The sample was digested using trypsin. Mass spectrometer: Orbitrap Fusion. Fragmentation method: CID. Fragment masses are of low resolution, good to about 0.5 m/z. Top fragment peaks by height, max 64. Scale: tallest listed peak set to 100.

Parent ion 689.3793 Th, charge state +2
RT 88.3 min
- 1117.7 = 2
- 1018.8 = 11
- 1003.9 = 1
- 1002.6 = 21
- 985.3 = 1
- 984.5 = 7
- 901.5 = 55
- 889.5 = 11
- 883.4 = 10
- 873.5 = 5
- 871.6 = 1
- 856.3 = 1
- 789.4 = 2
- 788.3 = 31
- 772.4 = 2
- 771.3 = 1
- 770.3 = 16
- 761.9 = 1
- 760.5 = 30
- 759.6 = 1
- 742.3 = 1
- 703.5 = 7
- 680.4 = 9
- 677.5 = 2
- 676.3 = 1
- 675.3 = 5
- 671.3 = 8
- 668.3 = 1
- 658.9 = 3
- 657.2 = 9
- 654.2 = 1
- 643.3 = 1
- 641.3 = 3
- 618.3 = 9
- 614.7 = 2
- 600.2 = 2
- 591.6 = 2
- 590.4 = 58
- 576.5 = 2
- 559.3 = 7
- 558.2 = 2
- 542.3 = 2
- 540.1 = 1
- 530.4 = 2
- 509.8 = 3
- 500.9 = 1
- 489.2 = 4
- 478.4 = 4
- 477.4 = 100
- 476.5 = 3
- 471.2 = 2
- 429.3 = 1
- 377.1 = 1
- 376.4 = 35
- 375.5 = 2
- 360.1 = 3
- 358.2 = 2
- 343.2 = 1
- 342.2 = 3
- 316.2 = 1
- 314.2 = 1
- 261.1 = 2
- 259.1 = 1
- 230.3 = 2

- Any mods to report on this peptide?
  Yes, the peptide is modified: a TMT 6/10/11-plex tag on K10.

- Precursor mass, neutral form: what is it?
  The value is 1376.744 Da, the product of (m/z − 1.00728) and 2.

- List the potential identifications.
  EMVEEGLITK(tmt) (confidence 0.99)

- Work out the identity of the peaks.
  342.2 b3-H2O+ | 358.2 y1-H2O+ | 360.1 b3+ | 376.4 y1+ | 471.2 b4-H2O+ | 477.4 y2+ | 478.4 y2+ M+1 | 489.2 b4+ | 509.8 y7++ | 559.3 y8++ | 590.4 y3+ | 618.3 b5+ | 657.2 b6-H2O+ | 675.3 b6+ | 676.3 b6+ M+1 | 680.4 precursor-H2O++ | 703.5 y4+ | 760.5 y5+ | 770.3 b7-H2O+ | 771.3 b7-H2O+ M+1 | 788.3 b7+ | 789.4 b7+ M+1 | 873.5 a8+ | 883.4 b8-H2O+ | 889.5 y6+ | 901.5 b8+ | 984.5 b9-H2O+ | 985.3 b9-H2O+ M+1 | 1002.6 b9+ | 1018.8 y7+

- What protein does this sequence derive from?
  pyruvate, phosphate dikinase (PAPYR_9710, A0ABQ8UCJ7), residues 425 to 434; it is shared, with other genes numbering 1.

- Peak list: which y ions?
  y1, y2, y3, y4, y5, y6, y7 and y8.

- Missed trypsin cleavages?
  None.

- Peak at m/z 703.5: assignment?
  m/z 703.5, ion y4+, the last 4 residues (LITK), charge 1+.